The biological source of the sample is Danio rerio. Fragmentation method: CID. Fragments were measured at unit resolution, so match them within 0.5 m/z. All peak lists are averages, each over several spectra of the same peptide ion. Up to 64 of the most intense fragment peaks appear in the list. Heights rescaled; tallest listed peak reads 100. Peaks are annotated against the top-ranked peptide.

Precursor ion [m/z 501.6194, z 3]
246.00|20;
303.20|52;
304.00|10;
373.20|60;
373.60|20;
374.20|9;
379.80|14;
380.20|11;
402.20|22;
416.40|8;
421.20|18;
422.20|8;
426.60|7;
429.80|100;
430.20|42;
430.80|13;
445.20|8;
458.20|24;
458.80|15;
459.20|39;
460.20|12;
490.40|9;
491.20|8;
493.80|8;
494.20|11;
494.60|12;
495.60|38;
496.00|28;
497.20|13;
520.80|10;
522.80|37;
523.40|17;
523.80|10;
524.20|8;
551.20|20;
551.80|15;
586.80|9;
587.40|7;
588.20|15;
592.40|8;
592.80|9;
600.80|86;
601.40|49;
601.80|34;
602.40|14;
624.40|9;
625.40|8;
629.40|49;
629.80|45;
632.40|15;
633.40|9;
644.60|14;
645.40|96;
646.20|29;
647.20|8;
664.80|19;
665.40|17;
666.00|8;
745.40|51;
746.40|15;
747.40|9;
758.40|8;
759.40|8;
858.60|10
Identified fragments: y2 246.00 | y3 303.20 | b7²⁺ 373.20 | y8²⁺ 379.80 | y4 402.20 | b4 421.20 | b8²⁺ 429.80 | b9²⁺ 458.20 | y5 459.20 | y5 isotope 460.20 | precursor-H2O³⁺ 495.60 | b10²⁺ 522.80 | b11²⁺ 551.20 | y6 588.20 | b12²⁺ 600.80 | b13²⁺ 629.40 | b6 632.40 | y7 645.40 | b14²⁺ 664.80 | b7 745.40 | b7 isotope 746.40 | y8 758.40
Putative IDs: {"HGLIPNLLGEGVGAR": "near certain"}
Chemical formula: C66H111N21O19
Calculated mass: 1501.8365 Da
Share of listed intensity explained: 57%
Stretches of unproven order: H1-I4, P5-N6